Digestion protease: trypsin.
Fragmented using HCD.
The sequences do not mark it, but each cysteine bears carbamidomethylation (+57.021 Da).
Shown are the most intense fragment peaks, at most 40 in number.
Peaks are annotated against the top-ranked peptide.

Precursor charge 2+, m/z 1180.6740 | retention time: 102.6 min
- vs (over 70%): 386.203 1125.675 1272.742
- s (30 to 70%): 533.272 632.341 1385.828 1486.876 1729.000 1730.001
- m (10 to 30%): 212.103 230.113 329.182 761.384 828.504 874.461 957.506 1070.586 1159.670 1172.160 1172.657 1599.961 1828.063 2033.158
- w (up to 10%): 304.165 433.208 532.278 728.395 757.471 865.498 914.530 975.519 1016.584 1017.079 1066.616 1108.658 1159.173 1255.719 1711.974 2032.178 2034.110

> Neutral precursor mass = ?
From (m/z − 1.00728) × 2 we get 2359.333 Da.

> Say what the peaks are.
y6 (757.471); y7 (828.504); y10 (1125.675); y11 (1272.742); y12 (1385.828); y13 (1486.876); y14 (1599.961); y15 (1729.000); y16 (1828.063); y16^2+ (914.530); y18 (2032.178); y18^2+ (1016.584); b2 (230.113); b3 (329.182); b4 (386.203); b5 (533.272); b6 (632.341); b7 (761.384); b8 (874.461); b9 (975.519); y10-NH3 (1108.658); y11-NH3 (1255.719); y15-NH3 (1711.974); b2-H2O (212.103); b9-H2O (957.506); b10-H2O (1070.586); p-NH3^2+ (1172.160); int VGF (304.165); int GFVE (433.208); y18^2+ isotope (1017.079); p-NH3^2+ isotope (1172.657); y15 isotope (1730.001)

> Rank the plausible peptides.
- (+43.01)-SVVGFVELTIFPTVANLNRIK	99%

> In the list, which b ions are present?
b2, b3, b4, b5, b6, b7, b8 and b9.

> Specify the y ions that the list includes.
y6, y7, y10, y11, y12, y13, y14, y15, y16 and y18.

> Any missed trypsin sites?
Yes, 1: after R19.